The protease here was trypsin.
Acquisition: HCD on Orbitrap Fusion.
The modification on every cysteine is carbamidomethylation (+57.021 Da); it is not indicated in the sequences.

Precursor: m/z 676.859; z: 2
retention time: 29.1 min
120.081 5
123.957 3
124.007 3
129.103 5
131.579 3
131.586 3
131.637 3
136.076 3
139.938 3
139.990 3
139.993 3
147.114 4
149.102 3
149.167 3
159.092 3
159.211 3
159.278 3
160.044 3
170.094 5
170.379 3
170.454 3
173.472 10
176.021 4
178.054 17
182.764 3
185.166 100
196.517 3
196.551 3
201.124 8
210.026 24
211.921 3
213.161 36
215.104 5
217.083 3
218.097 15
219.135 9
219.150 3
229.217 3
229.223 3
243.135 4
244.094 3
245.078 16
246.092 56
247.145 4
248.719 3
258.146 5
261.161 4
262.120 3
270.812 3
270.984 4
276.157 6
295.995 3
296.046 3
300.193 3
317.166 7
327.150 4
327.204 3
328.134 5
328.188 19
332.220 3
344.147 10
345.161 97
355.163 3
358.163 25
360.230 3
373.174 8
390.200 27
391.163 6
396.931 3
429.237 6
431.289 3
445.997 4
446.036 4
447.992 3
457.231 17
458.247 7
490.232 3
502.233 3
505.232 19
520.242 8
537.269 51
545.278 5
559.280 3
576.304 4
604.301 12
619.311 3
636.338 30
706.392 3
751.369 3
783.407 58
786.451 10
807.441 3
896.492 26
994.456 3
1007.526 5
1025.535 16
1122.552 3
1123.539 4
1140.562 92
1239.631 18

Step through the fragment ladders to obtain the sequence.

Charge 2+ and m/z 676.859 put the neutral mass of the precursor at 1351.703 Da.

y ions, from the C-terminus, starting at water plus a proton (19.018):
y1 147.114: +128.096 = K
y2 276.157: +129.043 = E
y3 390.200: +114.043 = N
y4 537.269: +147.069 = F
y5 636.338: +99.069 = V
y6 783.407: +147.069 = F
y7 896.492: +113.085 = L/I
y8 1025.535: +129.043 = E
y9 1140.562: +115.027 = D
y10 1239.631: +99.069 = V
From the final y ion to the full peptide (MH+): 113.08 = L/I

We read the b series from the N-terminus, starting from a proton (1.007):
b2 213.161: +212.154 = a gap that fits L/I + V (order open)
b3 328.188: +115.027 = D
b4 457.231: +129.043 = E

With a calculated mass of 1351.702 Da, IVDELFVFNEK is the matched peptide. The masses do not tell L from I, so that choice is not read from the ladders.

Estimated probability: 0.99
Peak identities:
120.08  imm F
129.10  y1-H2O
147.11  y1
185.17  a2
213.16  b2
215.10  internal-VD
217.08  internal-DE-CO
219.15  internal-FV-CO
243.14  internal-EL
244.09  internal-NE
245.08  internal-DE
247.15  internal-FV
258.15  y2-H2O
261.16  internal-LF
262.12  internal-FN
276.16  y2
300.19  a3
328.19  b3
344.15  internal-VDE
358.16  internal-DEL
360.23  internal-LFV
373.17  y3-NH3
390.20  y3
391.16  internal-FNE
429.24  a4
457.23  b4
490.23  internal-VFNE
505.23  internal-DELF
520.24  y4-NH3
537.27  y4
619.31  y5-NH3
636.34  y5
783.41  y6
896.49  y7
1007.53  y8-H2O
1025.54  y8
1122.55  y9-H2O
1123.54  y9-NH3
1140.56  y9
1239.63  y10